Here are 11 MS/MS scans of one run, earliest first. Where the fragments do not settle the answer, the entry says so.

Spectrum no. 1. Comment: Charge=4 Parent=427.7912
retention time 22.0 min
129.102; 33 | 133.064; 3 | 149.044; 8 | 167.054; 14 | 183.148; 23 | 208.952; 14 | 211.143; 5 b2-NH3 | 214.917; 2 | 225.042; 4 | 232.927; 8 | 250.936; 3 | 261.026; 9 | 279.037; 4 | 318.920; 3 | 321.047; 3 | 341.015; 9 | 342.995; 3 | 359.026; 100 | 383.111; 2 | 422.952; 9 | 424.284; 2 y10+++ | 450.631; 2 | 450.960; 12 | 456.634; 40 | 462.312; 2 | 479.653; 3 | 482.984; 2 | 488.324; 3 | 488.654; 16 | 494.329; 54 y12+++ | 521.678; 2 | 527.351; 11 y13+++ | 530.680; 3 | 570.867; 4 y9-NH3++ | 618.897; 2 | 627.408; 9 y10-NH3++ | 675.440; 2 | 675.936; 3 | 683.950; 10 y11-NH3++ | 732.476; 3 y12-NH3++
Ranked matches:
- KVPLIRKKSLRRTL, toss-up, 60%

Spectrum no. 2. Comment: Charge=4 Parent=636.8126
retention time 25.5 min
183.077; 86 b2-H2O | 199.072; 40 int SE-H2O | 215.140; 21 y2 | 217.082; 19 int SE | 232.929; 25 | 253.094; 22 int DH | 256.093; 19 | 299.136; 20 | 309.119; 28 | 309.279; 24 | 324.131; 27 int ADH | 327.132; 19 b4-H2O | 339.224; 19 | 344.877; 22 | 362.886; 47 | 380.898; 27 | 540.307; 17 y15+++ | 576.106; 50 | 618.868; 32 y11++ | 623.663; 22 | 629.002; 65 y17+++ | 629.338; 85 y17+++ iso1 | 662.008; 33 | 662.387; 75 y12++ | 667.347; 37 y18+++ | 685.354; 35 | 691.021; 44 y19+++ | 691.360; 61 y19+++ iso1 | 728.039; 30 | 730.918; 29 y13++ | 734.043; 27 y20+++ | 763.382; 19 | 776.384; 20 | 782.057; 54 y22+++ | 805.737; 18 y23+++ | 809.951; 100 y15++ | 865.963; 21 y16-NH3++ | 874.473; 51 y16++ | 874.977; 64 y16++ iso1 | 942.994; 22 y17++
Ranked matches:
- EAGSEADHEGTHSTKRGHAKSRPV, near certain, 99%
Chemical formula: C103H166N38O38 | Mass error: -0.5 ppm

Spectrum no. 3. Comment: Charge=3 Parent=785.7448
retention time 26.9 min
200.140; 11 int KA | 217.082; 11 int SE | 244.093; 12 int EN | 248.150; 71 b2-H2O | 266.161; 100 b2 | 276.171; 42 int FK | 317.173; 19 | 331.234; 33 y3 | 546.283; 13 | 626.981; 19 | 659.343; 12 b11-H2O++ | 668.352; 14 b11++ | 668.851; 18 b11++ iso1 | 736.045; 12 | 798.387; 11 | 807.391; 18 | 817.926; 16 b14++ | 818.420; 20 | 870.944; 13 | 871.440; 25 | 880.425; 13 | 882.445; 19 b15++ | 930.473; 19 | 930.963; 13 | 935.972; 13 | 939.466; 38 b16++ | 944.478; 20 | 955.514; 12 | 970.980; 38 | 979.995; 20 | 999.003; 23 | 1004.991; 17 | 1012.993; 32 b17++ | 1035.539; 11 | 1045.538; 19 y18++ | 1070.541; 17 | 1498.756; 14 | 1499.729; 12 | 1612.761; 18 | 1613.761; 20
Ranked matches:
- HKSEVAHRFKDLGEENFKAL, very likely, 90%
Chemical formula: C105H163N31O31 | Mass error: -0.2 ppm

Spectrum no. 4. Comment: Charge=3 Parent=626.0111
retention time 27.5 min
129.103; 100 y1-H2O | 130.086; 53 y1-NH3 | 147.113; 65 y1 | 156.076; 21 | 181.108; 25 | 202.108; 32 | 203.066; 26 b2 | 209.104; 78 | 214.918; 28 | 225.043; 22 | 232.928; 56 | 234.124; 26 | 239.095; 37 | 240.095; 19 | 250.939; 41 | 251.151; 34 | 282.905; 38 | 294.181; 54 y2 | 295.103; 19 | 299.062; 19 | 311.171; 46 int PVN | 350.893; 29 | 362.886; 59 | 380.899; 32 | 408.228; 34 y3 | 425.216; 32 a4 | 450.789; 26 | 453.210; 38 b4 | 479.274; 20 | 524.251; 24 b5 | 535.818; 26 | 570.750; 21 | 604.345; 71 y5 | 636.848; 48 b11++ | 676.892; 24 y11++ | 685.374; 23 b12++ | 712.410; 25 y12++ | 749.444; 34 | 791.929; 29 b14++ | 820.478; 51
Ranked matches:
- SDLHAHKLRVDPVNFK, near certain, 99%
Chemical formula: C84H134N26O23 | Mass error: -0.0 ppm

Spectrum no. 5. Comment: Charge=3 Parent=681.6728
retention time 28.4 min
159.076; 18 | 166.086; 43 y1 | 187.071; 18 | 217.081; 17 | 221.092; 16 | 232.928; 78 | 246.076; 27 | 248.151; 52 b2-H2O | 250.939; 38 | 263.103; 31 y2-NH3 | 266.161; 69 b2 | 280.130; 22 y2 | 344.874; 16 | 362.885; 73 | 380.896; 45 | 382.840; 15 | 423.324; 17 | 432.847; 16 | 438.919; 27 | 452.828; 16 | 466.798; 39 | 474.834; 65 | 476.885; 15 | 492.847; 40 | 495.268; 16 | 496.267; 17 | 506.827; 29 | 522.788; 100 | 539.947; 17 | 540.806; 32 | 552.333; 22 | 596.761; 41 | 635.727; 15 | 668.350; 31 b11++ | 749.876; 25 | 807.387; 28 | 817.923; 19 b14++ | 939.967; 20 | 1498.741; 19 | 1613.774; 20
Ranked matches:
- HKSEVAHRFKDLGEENF, very likely, 90%
Chemical formula: C90H135N27O28 | Mass error: -0.2 ppm

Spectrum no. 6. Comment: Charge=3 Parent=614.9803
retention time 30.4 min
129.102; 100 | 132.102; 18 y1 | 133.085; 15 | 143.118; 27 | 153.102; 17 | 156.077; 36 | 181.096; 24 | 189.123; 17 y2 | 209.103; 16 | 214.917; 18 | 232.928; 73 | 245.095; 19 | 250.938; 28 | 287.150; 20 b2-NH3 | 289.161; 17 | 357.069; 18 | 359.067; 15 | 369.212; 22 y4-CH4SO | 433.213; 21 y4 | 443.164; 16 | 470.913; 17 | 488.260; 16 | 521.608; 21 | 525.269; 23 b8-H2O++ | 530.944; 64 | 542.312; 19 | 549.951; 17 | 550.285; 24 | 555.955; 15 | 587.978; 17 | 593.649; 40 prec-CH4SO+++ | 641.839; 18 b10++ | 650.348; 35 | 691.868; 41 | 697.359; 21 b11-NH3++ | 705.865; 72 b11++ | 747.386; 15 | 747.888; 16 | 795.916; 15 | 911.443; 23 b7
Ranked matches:
- FRYNSKDRKSQPM(ox)GL, very likely, 90%
Chemical formula: C79H127N25O24S | Mass error: -0.9 ppm

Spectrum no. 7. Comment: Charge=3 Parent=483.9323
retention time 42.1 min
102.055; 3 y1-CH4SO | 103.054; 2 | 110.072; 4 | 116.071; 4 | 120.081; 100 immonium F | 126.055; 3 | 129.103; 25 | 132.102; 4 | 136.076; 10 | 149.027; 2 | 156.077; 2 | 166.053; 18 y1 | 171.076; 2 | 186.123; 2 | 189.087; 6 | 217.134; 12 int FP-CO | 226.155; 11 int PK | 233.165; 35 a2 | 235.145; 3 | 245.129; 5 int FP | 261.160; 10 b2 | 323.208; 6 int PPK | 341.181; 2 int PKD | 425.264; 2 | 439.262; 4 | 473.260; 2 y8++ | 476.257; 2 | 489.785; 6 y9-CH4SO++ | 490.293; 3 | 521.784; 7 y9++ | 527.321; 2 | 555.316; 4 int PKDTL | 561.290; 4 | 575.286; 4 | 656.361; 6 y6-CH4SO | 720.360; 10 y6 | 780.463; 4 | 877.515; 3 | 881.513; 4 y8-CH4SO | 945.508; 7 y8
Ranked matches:
- FLFPPKPKDTLM(ox), very likely, 90%
Chemical formula: C70H108N14O17S | Mass error: +0.9 ppm

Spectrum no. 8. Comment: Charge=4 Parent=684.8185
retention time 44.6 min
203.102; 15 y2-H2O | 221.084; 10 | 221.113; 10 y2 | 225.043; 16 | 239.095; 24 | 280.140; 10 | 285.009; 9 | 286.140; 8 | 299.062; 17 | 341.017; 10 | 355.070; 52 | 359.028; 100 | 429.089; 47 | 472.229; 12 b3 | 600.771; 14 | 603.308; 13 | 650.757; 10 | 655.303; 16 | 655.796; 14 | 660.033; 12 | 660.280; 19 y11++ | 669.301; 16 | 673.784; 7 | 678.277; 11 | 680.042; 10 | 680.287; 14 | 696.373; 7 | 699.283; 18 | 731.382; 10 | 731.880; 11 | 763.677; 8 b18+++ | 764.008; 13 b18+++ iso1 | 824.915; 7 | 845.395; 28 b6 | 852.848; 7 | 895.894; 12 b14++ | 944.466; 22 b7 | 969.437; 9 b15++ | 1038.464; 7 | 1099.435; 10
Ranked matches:
- WERPFEVKDTEEEDFHVDQVTT, very likely, 90%
Chemical formula: C121H174N30O43 | Mass error: +3.6 ppm

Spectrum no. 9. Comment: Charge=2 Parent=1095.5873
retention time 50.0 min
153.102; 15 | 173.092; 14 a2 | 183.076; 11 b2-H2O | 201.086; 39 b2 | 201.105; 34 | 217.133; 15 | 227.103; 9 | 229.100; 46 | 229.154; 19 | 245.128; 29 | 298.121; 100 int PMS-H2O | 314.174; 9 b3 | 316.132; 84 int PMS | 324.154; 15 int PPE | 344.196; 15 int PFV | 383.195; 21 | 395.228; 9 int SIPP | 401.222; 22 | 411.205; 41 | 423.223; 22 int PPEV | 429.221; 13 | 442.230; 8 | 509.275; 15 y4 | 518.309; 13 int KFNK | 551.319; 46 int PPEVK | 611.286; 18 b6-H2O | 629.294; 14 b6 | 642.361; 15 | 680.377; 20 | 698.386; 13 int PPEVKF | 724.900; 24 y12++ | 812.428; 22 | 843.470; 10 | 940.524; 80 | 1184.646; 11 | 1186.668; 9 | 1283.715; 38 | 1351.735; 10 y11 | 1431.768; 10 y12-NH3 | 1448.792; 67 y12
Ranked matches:
- EAIPMSIPPEVKFNKPFVF, very likely, 90%
Chemical formula: C106H160N22O26S | Mass error: +0.3 ppm

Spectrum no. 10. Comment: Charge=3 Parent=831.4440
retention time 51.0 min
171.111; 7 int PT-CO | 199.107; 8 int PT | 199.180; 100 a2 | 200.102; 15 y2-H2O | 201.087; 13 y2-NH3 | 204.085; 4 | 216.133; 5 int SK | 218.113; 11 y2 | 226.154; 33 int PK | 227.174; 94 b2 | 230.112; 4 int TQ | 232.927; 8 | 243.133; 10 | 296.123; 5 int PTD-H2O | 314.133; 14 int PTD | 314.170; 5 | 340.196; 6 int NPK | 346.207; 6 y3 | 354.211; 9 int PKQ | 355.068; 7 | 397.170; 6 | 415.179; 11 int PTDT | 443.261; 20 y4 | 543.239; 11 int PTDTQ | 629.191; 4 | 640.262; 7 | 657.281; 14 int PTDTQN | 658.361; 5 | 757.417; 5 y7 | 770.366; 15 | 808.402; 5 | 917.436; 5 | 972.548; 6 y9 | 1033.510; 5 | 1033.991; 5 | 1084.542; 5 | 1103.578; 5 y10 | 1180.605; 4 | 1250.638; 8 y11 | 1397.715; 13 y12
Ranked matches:
- IIVPTDTQNIFFMSKVTNPKQA, very likely, 90%
Chemical formula: C113H182N28O33S | Mass error: -1.7 ppm

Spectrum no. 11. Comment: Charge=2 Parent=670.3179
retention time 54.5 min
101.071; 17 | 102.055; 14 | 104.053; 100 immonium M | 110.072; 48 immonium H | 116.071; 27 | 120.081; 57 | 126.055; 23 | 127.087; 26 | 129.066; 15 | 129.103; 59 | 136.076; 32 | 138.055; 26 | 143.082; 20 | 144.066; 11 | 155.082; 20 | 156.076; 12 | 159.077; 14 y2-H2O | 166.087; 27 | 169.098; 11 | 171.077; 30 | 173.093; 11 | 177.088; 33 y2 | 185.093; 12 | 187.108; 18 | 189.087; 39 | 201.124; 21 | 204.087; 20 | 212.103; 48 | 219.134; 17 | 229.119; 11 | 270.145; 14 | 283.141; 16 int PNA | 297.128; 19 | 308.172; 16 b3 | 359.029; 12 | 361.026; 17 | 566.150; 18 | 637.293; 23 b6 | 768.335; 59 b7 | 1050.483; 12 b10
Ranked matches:
- VAHVDDMPNALSA, very likely, 90%
Chemical formula: C56H90N16O20S | Mass error: -1.9 ppm

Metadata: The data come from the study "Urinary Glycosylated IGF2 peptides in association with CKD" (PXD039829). The sample was sourced from Homo sapiens. Sample details: material: urine; method: CE-MS/MS, Orbitrap Velos, positive mode, HCD. A protease was not used on the sample before the peptides were measured.